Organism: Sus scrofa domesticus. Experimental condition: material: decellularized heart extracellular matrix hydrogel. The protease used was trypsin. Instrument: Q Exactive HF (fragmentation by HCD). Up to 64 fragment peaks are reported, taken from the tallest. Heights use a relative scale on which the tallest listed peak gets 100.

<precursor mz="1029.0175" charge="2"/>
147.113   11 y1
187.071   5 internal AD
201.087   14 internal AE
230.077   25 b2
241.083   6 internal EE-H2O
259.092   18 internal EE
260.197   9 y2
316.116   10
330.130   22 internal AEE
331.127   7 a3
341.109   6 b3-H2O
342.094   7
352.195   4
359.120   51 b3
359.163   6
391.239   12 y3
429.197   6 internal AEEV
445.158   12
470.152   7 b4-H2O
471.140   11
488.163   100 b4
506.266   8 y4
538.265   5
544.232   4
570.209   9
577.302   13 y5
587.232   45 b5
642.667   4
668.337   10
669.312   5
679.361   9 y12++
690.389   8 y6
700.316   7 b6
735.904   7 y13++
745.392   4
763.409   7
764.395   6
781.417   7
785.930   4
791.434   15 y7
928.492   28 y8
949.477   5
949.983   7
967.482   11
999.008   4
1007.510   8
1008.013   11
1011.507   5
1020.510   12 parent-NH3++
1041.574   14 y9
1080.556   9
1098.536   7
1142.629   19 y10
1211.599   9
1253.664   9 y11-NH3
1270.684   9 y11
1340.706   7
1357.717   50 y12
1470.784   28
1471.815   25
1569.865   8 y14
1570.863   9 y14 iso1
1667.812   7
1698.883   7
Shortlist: {"[Carbamyl]-DAEEVISQTIHTIADMIK": "85%"}
Molecular formula: C87H145N23O32S | Calculated mass: 2056.0147 Da | Error: +2.8 ppm | Intensity explained: 68% | Backbone bonds with an ion: 16 of 17 | Measured neutral mass: 2056.020 Da | Order not fixed by the main ion series: D1-A2